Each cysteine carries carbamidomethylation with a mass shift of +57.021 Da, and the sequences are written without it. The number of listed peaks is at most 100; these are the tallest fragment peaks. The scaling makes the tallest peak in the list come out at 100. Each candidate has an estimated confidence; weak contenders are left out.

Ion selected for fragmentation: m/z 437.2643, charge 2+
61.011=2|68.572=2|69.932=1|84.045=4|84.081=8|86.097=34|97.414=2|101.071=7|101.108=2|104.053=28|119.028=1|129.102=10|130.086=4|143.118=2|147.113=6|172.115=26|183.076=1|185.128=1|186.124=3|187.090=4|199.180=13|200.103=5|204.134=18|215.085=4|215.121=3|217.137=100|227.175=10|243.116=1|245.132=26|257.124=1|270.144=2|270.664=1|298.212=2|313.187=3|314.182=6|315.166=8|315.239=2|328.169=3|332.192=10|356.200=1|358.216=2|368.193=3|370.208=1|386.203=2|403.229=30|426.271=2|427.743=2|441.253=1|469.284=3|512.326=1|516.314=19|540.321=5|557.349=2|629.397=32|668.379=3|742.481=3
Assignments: 147.113 -> y1 +K | 204.134 -> y2 +G | 332.192 -> y3 +Q | 403.229 -> y4 +A | 516.314 -> y5 +I | 629.397 -> y6 +I | 742.481 -> y7 +I | 245.132 -> b2 +MI | 358.216 -> b3 +I | 129.102 -> y1-H2O | 130.086 -> y1-NH3 | 186.124 -> y2-H2O | 314.182 -> y3-H2O | 315.166 -> y3-NH3 | 386.203 -> y4-NH3 | 217.137 -> a2 | 185.128 -> internal IA | 199.180 -> internal II-CO | 200.103 -> internal AQ | 227.175 -> internal II | 257.124 -> internal AQG | 298.212 -> internal IIA | 313.187 -> internal IAQ | 370.208 -> internal IAQG | 426.271 -> internal IIAQ | 84.045 -> Imm-Q-NH3 | 84.081 -> Imm-K-NH3 | 86.097 -> Imm-L/I | 101.071 -> Imm-Q | 101.108 -> Imm-K | 104.053 -> Imm-M
Peptide call: MIIIAQGK
Estimated probability: 99%
Modifications: none; Molecular formula: C39H72N10O10S; Intensity explained: 83%; Cleavages seen: 7 of 7; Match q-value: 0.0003; Taxon: Glycine max; Measured neutral mass: 872.514 Da

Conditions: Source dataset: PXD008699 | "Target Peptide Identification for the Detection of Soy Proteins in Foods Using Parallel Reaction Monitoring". Sample from Glycine max. Sample conditions: material: seed (soy ingredient); extract: Tris-HCl urea DTT PVPP buffer, tryptic digest. enzyme=trypsin. Acquisition: HCD on Q Exactive.